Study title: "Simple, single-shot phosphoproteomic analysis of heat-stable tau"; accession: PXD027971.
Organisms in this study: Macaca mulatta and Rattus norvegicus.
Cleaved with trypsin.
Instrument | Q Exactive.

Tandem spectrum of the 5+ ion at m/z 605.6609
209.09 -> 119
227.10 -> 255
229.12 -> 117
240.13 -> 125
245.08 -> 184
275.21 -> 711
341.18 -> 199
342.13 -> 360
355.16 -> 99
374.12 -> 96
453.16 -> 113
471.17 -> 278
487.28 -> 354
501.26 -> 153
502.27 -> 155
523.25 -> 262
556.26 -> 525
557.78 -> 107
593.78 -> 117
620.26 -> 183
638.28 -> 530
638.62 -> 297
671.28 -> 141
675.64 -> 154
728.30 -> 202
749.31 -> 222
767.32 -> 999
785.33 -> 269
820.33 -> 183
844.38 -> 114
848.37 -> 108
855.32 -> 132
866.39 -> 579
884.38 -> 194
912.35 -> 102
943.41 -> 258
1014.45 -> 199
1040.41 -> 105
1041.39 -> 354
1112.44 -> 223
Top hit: EGKPEDEVEPEDEEKS[Phospho]DEEEKPDKK
Posterior probability: 90%
Lower-ranked matches: none found
Modified residues: phosphorylation on S16 | Chemical formula: C121H191N30O58P | Share of listed intensity explained: 61% | Bonds covered: 5 of 24 | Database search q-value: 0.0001 | Source protein: Transcription elongation factor A like 3 (Tceal6, M0RBL8) | Location: 15-39
Peak annotations: 209.09 = internal PE-H2O, 227.10 = internal PE, 229.12 = internal EV, 245.08 = internal ED, 275.21 = y(2), 341.18 = internal KPD, 342.13 = internal PED, 374.12 = internal EDE, 471.17 = internal PEDE, 487.28 = y(4), 523.25 = b(5)-H2O, 593.78 = y(10)-H3PO4 2+, 620.26 = b(11) 2+, 638.28 = b(6)-H2O, 671.28 = y(16) 3+, 728.30 = internal PEDEEK, 767.32 = b(7)-H2O, 785.33 = b(7), 844.38 = y(14)-H3PO4 2+, 866.39 = b(8)-H2O